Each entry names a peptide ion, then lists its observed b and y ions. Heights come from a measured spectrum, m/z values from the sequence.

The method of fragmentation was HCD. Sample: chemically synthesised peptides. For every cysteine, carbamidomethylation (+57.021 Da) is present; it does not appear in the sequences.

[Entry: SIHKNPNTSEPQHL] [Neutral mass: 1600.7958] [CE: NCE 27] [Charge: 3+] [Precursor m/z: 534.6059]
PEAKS
1136.533 (50) <y10>
1108.538 (50) <b10>
1022.490 (52) <y9>
979.496 (10) <b9>
925.437 (29) <y8>
811.394 (221) <y7>
791.416 (40) <b7>
735.858 (36) <b13++>
710.347 (356) <y6>
701.347 (999) <y12++>
667.328 (360) <b12++>
632.818 (307) <y11++>
623.315 (141) <y5>
603.299 (53) <b11++>
580.320 (161) <b5>
568.770 (27) <y10++>
554.773 (273) <b10++>
511.749 (182) <y9++>
494.272 (628) <y4>
490.251 (66) <b9++>
466.277 (50) <b4>
446.735 (152) <b8++>
406.201 (33) <y7++>
397.219 (24) <y3>
396.212 (211) <b7++>
355.677 (17) <y6++>
339.190 (46) <b6++>
338.182 (218) <b3>
312.161 (8) <y5++>
290.664 (9) <b5++>
269.161 (432) <y2>
247.640 (76) <y4++>
201.123 (195) <b2>
132.102 (14) <y1>
END

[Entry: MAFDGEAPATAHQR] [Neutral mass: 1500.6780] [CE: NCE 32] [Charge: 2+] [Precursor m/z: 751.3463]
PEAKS
1370.645 (31) <y13>
1299.608 (76) <y12>
1152.539 (241) <y11>
1037.512 (278) <y10>
980.491 (92) <y9>
851.448 (400) <y8>
780.411 (999) <y7>
722.281 (26) <b7>
685.826 (18) <y13++>
683.358 (70) <y6>
651.244 (26) <b6>
650.307 (46) <y12++>
612.321 (70) <y5>
576.773 (24) <y11++>
519.260 (36) <y10++>
511.274 (70) <y4>
465.180 (42) <b4>
440.236 (70) <y3>
426.228 (49) <y8++>
390.709 (90) <y7++>
350.153 (53) <b3>
303.178 (39) <y2>
203.085 (176) <b2>
175.119 (72) <y1>
END

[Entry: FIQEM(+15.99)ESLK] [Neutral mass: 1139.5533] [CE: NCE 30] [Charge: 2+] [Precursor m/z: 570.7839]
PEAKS
993.492 (98) <y8>
880.408 (999) <y7>
752.349 (372) <y6>
623.307 (120) <y5>
497.250 (76) <y8++>
476.271 (70) <y4>
440.708 (83) <y7++>
389.218 (74) <b3>
347.229 (90) <y3>
312.157 (7) <y5++>
261.160 (258) <b2>
260.197 (47) <y2>
147.113 (132) <y1>
END